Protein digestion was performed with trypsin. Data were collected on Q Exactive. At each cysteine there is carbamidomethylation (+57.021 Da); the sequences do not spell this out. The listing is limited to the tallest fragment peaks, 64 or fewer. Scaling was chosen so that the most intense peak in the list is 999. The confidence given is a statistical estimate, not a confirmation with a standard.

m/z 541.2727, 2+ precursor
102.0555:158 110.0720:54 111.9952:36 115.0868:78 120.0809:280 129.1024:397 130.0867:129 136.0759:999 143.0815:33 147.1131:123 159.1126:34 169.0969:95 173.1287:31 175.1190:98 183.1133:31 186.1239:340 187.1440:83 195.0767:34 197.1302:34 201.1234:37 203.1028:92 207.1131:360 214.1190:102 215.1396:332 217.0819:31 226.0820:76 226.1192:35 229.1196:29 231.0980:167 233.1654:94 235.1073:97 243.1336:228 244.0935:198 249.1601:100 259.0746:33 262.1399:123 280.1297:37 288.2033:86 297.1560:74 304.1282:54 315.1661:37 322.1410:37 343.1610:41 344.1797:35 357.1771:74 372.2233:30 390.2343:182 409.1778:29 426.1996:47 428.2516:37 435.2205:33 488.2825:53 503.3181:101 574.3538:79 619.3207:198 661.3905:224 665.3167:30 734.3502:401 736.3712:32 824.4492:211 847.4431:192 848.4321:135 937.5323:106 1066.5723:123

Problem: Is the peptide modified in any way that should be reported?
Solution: No modifications to list.

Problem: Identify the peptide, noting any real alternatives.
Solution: AYIDMAELR, probability 99%

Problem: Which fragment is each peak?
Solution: [(102.0555, "imm(E)"), (136.0759, "imm(Y)"), (175.1190, "y1"), (207.1131, "a2"), (235.1073, "b2"), (288.2033, "y2"), (488.2825, "y4"), (619.3207, "y5"), (734.3502, "y6")]
Another precursor seems to contribute: IENVTELYSAIKDK/3 at m/z 541.63, with y1 147.1131, b2 243.1336, y2 262.1399, b3 357.1771, y3 390.2343, y4 503.3181, y5 574.3538, y6 661.3905, y7 824.4492, y8 937.5323, y9 1066.5723